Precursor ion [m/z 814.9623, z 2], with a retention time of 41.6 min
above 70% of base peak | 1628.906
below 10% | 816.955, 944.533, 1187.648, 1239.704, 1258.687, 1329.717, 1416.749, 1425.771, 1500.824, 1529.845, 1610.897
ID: VLSAADKANVKAAWGK, probability 90%
Mods: none; Formula: C73H121N21O21; Monoisotopic mass: 1627.9046 Da; Precursor mass error: +3.3 ppm; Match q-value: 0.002; Measured neutral mass: 1627.910 Da; Residues the ladder does not order: D6-K7, A8-A13, G15-K16
What each peak is:
- y9, 944.533
- y11, 1187.648
- y12, 1258.687
- y13, 1329.717
- y14, 1416.749
- y15, 1529.845
- b13, 1239.704
- b14, 1425.771
- precursor, 1628.906

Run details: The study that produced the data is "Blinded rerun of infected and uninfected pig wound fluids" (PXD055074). Sampled organism(s): Sus scrofa domesticus. Sample conditions: material: wound fluid from dressing; time: 24 hours post infection (day 1); extract: endogenous peptides (30 kDa filtrate). Proteins were digested with trypsin. Data were collected on timsTOF HT.